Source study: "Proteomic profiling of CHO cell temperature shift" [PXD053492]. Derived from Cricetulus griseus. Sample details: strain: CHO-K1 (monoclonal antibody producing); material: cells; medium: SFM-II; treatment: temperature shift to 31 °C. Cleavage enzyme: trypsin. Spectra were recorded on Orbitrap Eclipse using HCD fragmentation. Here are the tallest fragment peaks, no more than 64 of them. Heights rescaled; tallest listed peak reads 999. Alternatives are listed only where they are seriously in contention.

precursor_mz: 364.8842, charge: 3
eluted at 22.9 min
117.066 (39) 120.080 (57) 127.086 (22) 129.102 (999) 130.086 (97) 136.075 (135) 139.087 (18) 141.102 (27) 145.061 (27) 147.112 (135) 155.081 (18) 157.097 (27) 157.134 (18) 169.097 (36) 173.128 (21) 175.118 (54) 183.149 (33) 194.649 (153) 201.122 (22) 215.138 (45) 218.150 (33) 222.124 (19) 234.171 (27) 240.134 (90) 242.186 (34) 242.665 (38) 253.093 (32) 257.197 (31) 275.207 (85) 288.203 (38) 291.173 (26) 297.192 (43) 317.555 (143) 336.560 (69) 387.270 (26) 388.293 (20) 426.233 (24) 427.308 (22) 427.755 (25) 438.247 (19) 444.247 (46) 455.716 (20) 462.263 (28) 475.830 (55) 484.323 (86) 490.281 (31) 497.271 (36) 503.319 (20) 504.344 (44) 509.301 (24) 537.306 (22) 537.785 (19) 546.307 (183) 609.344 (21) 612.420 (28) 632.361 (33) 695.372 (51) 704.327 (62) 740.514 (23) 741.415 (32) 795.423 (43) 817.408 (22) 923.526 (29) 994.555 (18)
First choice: LKGVGESFKK - 90%
Mods: none
Elemental formula: C50H85N13O14
Theoretical neutral mass: 1091.6339 Da
Intensity explained: 42%
Bond coverage: 6 of 9
Measured neutral mass: 1091.631 Da
Residues whose order the peaks leave open: G3-V4, G5-E6, S7-F8
Annotated peaks:
immonium F 120.080
y1-18 129.102
y1-17 130.086
b3-18^2 141.102
y1 147.112
b2 242.186
y2-18 257.197
y2 275.207
y8^2 426.233
y9^2 490.281
y4 509.301
y6 695.372